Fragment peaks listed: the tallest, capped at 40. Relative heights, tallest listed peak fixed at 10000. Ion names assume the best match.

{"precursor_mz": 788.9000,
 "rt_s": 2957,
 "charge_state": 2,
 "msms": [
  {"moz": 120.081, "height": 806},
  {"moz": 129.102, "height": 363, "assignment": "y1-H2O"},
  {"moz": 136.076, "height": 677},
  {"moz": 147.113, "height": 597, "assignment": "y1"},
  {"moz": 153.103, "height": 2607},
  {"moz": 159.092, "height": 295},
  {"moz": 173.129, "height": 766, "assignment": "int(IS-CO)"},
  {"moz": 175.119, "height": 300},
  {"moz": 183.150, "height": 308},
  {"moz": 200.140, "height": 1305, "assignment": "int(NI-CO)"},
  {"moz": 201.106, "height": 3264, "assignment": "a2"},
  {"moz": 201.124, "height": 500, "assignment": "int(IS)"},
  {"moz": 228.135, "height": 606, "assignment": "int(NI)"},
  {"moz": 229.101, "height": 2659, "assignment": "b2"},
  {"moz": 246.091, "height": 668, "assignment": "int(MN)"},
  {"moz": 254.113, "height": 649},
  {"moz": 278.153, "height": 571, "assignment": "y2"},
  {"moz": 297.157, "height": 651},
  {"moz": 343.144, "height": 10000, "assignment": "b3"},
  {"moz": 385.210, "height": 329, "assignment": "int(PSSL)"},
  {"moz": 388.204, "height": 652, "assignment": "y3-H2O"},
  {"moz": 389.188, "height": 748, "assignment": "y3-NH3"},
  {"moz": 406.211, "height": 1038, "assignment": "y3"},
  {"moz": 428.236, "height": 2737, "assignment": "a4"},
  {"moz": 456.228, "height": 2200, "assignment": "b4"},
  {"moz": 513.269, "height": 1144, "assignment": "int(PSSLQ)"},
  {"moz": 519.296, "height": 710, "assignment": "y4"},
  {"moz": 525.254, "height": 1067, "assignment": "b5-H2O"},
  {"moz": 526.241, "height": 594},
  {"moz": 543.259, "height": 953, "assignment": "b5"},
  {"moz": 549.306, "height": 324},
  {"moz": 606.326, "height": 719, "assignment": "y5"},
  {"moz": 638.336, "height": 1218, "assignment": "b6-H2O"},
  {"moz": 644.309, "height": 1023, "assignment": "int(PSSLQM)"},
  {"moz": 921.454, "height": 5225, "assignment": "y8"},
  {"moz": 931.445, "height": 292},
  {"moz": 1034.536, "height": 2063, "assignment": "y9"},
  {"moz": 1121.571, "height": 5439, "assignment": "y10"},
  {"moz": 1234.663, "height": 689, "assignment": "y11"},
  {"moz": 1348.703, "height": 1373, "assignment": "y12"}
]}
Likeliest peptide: PMNISIMPSSLQMK (prob. 98%)
Chemical formula: C67H117N17O20S3
Theoretical neutral mass: 1575.7823 Da
Intensity explained: 87%
Bond coverage: 10 of 13
Protein match: E3 ubiquitin-protein ligase E3D (UBE3D, Q7Z6J8)
Residues: 34-47
Taxon: Homo sapiens
Precursor neutral mass: 1575.785 Da

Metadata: Sampled organism(s): Homo sapiens. Fragment ions were generated by HCD.